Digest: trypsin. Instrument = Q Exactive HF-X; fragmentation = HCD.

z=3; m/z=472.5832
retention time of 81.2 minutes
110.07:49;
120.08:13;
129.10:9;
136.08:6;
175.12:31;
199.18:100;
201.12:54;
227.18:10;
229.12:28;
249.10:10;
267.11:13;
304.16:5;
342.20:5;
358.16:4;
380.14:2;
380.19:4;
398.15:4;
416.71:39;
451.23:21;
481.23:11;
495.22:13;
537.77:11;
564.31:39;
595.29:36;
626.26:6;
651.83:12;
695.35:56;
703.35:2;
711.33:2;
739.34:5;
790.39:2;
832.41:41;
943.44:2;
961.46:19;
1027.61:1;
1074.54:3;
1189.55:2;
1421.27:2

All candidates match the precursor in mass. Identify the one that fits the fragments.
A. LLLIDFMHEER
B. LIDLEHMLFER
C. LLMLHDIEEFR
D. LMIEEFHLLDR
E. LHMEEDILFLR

LIDLEHMLFER, option B.

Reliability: high
Ions assigned: 110.07: Imm-H | 120.08: Imm-F | 175.12: y1 | 199.18: a2 | 201.12: int(ID-CO) | 227.18: b2 | 229.12: int(ID) | 249.10: int(EH-H2O) | 267.11: int(EH) | 304.16: y2 | 342.20: b3 | 358.16: int(DLE) | 380.19: int(LEH) | 398.15: int(EHM) | 416.71: y6++ | 451.23: y3 | 481.23: y7++ | 495.22: int(DLEH) | 537.77: y8++ | 564.31: y4 | 595.29: y9++ | 651.83: y10++ | 695.35: y5 | 832.41: y6 | 943.44: y7-H2O | 961.46: y7 | 1074.54: y8